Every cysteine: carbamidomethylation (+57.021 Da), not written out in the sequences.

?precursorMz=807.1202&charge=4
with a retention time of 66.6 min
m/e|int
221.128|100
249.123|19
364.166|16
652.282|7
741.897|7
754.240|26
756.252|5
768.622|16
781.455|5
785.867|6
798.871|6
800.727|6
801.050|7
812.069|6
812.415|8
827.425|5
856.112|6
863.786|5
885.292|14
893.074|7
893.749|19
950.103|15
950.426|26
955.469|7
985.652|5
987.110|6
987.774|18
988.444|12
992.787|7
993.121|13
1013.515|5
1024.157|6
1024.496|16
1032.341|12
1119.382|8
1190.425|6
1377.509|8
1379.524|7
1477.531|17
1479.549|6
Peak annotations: 221.128 = a2+, 249.123 = b2+, 364.166 = y3+, 652.282 = y17+++, 754.240 = y6+, 885.292 = y7+, 893.074 = y23+++, 950.103 = y25+++, 992.787 = y26+++, 993.121 = y26+++ 13C, 1032.341 = y8+, 1119.382 = y9+, 1190.425 = y10+, 1477.531 = y13+
Interpretation: TFQGNPDLIQRQIVHTGEASFMCDDCGK isolated at M+1
Estimated confidence: fairly confident
Elemental formula: C135H210N40O46S3
Monoisotopic mass: 3223.4485 Da
Matched intensity: 54%
Bond coverage: 11 of 27
Source protein: Zinc finger protein 16 (ZNF16, P17020)
Residues: 217-244
Precursor neutral mass: 3224.452 Da (M+1 peak)
Order taken from the database: T1-F2, G4-N5, P6-R11, Q12-H15, T16-E18, C23-D25, C26-K28

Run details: The biological material was derived from Homo sapiens. The sample: strain: U2OS; extract: His10-SUMO-2 conjugate purification (denaturing). Protease used: trypsin. The technique used to fragment the peptides was HCD.